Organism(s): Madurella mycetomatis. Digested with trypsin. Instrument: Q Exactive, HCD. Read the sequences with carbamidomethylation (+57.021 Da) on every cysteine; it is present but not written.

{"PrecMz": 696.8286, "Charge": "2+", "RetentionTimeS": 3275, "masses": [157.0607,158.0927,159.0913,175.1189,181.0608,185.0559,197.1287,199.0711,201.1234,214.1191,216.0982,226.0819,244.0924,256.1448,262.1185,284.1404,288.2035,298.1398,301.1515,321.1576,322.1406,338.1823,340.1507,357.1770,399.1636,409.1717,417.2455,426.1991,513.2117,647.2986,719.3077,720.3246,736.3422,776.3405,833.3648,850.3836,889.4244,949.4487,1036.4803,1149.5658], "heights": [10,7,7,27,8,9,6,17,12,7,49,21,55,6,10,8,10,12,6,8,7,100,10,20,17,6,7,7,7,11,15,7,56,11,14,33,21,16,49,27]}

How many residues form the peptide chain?
Length: 11 residues.

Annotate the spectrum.
| m/z | ion |
|---|---|
| 175.1189 | y1 +R |
| 338.1823 | y2 +Y |
| 736.3422 | y5 +PWD |
| 850.3836 | y6 +N |
| 949.4487 | y7 +V |
| 1036.4803 | y8 +S |
| 1149.5658 | y9 +L |
| 244.0924 | b2 +NE |
| 357.1770 | b3 +L |
| 158.0927 | y1-NH3 |
| 321.1576 | y2-NH3 |
| 719.3077 | y5-NH3 |
| 833.3648 | y6-NH3 |
| 226.0819 | b2-H2O |
| 340.1507 | b3-NH3 |
| 426.1991 | b4-H2O |
| 216.0982 | a2 |
| 201.1234 | int. LS |
| 214.1191 | int. VN |
| 256.1448 | int. PW-CO |
| 284.1404 | int. PW |
| 301.1515 | int. SVN |
| 399.1636 | int. PWD |
| 513.2117 | int. NPWD |
| 159.0913 | imm(W) |

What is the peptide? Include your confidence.
1. NELSVNPWDYR (confidence 99%)

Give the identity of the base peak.
The ion observed at m/z 338.1823 is y2. It represents the last 2 residues (YR), charge 1+.

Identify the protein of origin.
Trehalose synthase complex regulatory subunit TSL1 (MMYC01_201713, A0A175WF68), residues 560 to 570.

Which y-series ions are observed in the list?
y1, y2, y5, y6, y7, y8 and y9.

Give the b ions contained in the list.
b2 and b3.